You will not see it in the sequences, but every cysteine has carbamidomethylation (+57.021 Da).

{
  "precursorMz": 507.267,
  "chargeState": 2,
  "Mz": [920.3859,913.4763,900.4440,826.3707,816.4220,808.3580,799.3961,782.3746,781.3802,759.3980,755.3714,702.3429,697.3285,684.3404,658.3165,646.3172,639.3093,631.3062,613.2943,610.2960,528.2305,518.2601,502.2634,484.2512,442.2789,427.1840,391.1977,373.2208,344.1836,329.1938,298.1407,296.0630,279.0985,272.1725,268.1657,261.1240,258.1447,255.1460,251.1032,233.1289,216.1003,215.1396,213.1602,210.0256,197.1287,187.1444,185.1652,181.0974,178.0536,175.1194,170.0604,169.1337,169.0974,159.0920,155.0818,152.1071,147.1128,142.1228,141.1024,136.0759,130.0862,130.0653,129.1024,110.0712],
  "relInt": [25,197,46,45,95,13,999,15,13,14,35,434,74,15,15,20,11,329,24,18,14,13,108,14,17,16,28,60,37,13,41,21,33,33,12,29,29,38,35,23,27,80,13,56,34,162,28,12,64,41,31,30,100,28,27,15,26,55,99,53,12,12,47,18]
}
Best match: ITPAEETPR
Confidence: 99%
Elemental formula: C43H72N12O16 | Intensity explained: 66% | Bonds covered: 8 of 8 | Precursor neutral mass: 1012.519 Da
Matched peaks: int(PA-CO) at 141.1024, int(PA) at 169.0974, y1 at 175.1194, a2 at 187.1444, b2-H2O at 197.1287, b2 at 215.1396, y2-NH3 at 255.1460, y2 at 272.1725, int(PAE) at 298.1407, y3 at 373.2208, y7-H2O^2+ at 391.1977, int(PAEE) at 427.1840, y4-H2O at 484.2512, y4 at 502.2634, int(PAEET) at 528.2305, y5-H2O at 613.2943, y5 at 631.3062, y6 at 702.3429, y7-H2O at 781.3802, y7-NH3 at 782.3746, y7 at 799.3961, y8 at 900.4440

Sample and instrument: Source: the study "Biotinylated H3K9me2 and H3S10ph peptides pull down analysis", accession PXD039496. Sample origin: Mus musculus. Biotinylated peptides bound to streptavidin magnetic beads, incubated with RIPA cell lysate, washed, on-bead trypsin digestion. Conditions of this sample: strain: EGFP-SSC cell line; material: spermatogonial stem cell lysate; time: 48 h differentiation co-culture; extract: biotin-streptavidin peptide pull-down, on-bead digest. Protein cleavage by trypsin. Acquisition instrument: Orbitrap Fusion Lumos. Multiply charged fragments may be listed at their singly charged m/z, since the data were charge-deconvoluted.